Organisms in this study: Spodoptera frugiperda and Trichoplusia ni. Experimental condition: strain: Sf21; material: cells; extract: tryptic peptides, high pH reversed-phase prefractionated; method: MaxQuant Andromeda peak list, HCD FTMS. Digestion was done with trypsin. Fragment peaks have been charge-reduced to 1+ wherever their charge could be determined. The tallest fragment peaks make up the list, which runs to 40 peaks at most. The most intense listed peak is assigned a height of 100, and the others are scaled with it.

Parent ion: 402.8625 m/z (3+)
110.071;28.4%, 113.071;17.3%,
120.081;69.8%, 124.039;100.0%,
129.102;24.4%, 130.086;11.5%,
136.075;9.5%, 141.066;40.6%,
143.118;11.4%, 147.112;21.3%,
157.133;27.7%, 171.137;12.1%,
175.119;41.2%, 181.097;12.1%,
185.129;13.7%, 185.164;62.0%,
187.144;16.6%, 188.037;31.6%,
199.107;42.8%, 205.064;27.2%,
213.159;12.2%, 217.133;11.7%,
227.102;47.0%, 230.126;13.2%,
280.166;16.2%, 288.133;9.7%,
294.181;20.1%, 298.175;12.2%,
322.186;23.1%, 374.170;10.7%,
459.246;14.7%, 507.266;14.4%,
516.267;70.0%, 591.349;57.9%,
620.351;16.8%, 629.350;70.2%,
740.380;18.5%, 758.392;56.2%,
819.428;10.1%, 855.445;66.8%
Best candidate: GM(+15.99)FPEIGHFR
Confidence: high, 99%
Modifications: oxidation on M2
Elemental formula: C55H79N15O14S
Mass error: +0.4 ppm
Cleavages seen: 8 of 9
Order not shown by the fragments: G1-M2
Peaks accounted for: [(110.071, "immonium H"), (120.081, "immonium F"), (141.066, "b2-CH4SO"), (175.119, "y1"), (199.107, "internal-PE-CO"), (205.064, "b2"), (227.102, "internal-PE"), (230.126, "y3^2"), (288.133, "b3-CH4SO"), (322.186, "y2"), (374.170, "internal-FPE"), (459.246, "y3"), (516.267, "y4"), (629.350, "y5"), (740.380, "y6-H2O"), (758.392, "y6"), (855.445, "y7")]